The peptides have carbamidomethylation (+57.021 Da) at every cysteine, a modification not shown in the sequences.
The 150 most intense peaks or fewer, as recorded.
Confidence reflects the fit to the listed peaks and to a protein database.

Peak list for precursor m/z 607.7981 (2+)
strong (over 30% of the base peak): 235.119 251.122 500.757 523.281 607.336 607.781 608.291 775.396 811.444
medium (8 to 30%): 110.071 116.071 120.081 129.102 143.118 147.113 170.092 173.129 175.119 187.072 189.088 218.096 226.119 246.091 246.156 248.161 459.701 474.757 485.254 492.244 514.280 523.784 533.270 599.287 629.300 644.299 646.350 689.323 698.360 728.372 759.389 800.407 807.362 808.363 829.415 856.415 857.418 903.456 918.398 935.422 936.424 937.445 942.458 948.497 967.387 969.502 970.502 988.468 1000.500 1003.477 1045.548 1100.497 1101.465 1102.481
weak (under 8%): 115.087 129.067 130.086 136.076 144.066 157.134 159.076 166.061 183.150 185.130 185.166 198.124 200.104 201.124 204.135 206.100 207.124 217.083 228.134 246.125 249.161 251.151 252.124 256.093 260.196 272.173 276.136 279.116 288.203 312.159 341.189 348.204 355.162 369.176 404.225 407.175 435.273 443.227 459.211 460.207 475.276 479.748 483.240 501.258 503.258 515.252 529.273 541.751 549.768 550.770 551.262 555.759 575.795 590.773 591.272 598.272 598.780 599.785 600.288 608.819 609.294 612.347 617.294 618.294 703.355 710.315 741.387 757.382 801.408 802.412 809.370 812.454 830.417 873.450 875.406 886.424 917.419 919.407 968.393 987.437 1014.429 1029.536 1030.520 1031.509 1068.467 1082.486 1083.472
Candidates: {"NMIDEHSQLK": "strong"}
Mods: none; Formula: C50H83N15O18S; Precursor mass error: +4.5 ppm; Explained intensity: 14%; Cleavages seen: 7 of 9; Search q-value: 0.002; Source protein: Triple functional domain protein (Trio, Q0KL02); Protein positions: 255-264; Species: Mus musculus; Observed mass: 1213.582 Da
Peak identities:
ion	m/z
immonium H	110.071
y1-H2O	129.102
y1-NH3	130.086
y1	147.113
a2	218.096
b2	246.091
y2	260.196
y8^2+	485.254
y9^2+	550.770
precursor-NH3^2+	599.287
precursor-NH3^2+ iso1	599.785
precursor-NH3^2+ iso2	600.288
y5	612.347
y6	741.387
y7	856.415
y7 iso1	857.418
y8	969.502
y8 iso1	970.502
b9	1068.467
Probable co-eluting peptide: DTPQELEQTR, charge 2, m/z 608.80; its peaks: y1 175.119, b2 217.083, y3 404.225, y4 533.270, y5 646.350, y6 775.396, y7 903.456, y8 1000.500

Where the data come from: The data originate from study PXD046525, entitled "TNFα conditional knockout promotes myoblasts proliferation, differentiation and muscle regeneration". Species sampled: Mus musculus. The study asks how loss of TNFα in muscle affects myoblast differentiation and which proteins in the TNFα pathway change. Primary myoblasts from floxed control and TNFα conditional knockout mice were differentiated for 2 days, and their nuclear and cytoplasmic proteins were profiled separately. The sample: material: primary myoblasts; genotype: floxed control (Tnf flox); time: 2 days differentiation; extract: cytoplasmic protein fraction. Enzyme used for proteolysis: trypsin. Fragmentation: HCD; instrument: Orbitrap Exploris 480.